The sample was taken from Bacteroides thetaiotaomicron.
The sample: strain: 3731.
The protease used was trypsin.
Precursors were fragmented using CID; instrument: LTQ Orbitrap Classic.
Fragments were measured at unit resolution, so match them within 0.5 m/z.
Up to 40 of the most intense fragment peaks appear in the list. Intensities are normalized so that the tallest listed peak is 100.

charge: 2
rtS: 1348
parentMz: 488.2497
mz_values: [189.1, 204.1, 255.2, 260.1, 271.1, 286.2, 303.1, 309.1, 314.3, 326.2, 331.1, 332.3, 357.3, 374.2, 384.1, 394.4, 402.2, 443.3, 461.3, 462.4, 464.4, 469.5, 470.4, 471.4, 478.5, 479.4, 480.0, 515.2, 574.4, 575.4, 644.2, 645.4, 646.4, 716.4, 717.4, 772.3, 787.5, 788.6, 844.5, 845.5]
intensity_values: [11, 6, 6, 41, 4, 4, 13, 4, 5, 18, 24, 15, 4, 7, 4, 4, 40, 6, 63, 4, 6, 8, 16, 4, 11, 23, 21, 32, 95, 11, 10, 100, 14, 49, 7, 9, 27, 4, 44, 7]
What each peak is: y2+ +GK at 204.1 | y4+ +EQ at 461.3 | y5+ +I at 574.4 | y6+ +A at 645.4 | y7+ +A at 716.4 | y8+ +A at 787.5 | y8++ at 394.4 | y9+ +G at 844.5 | b2+ +MG at 189.1 | b3+ +A at 260.1 | b4+ +A at 331.1 | b5+ +A at 402.2 | b6+ +I at 515.2 | b7+ +E at 644.2 | b8+ +Q at 772.3 | y4-H2O+ at 443.3 | b5-H2O+ at 384.1 | a4+ at 303.1 | a5+ at 374.2 | precursor-H2O++ at 479.4 | y4+ isotope at 462.4 | y5+ isotope at 575.4 | y6+ isotope at 646.4 | y7+ isotope at 717.4 | y8+ isotope at 788.6 | y9+ isotope at 845.5
ID: MGAAAIEQGK
Conf.: secure
Modified residues: none; Elemental formula: C40H70N12O14S; Monoisotopic mass: 974.4855 Da; Bond coverage: 8 of 9; Measured neutral mass: 974.485 Da; Order not fixed by the main ion series: G9-K10